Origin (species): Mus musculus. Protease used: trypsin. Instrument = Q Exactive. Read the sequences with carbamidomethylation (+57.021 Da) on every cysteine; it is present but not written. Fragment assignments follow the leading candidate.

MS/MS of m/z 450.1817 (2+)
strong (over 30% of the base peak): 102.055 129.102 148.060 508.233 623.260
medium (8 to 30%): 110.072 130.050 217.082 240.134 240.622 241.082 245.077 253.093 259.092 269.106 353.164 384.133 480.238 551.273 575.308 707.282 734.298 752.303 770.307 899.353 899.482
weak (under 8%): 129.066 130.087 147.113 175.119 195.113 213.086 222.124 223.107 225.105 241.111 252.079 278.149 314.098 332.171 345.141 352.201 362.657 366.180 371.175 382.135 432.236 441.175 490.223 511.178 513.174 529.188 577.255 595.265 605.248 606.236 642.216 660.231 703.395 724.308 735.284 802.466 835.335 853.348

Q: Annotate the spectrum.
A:
  148.06 y1
  529.19 y4
  660.23 y5
  240.13 b2
  371.18 b3
  508.23 b4
  623.26 b5
  752.30 b6
  130.05 y1-H2O
  259.09 y2-H2O
  511.18 y4-H2O
  642.22 y5-H2O
  770.31 y6-H2O
  222.12 b2-H2O
  223.11 b2-NH3
  353.16 b3-H2O
  490.22 b4-H2O
  605.25 b5-H2O
  606.24 b5-NH3
  734.30 b6-H2O
  480.24 a4
  595.27 a5
  724.31 a6
  441.18 p-H2O(2+)
  899.35 p
  217.08 internal DE-CO
  241.11 internal MH-CO
  245.08 internal DE
  253.09 internal HD
  269.11 internal MH
  382.14 internal HDE
  384.13 internal MHD
  513.17 internal MHDE
  102.06 imm. E
  110.07 imm. H

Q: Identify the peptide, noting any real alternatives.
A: (-17.03)-QKMHDEE
Reliability: very high, 99%
Alternative assignments: none

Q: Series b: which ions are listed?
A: b2, b3, b4, b5 and b6.

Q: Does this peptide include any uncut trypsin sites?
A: Yes, 1: after K2.

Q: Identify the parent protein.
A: Uncharacterized protein (Q61931), residues 11 to 17.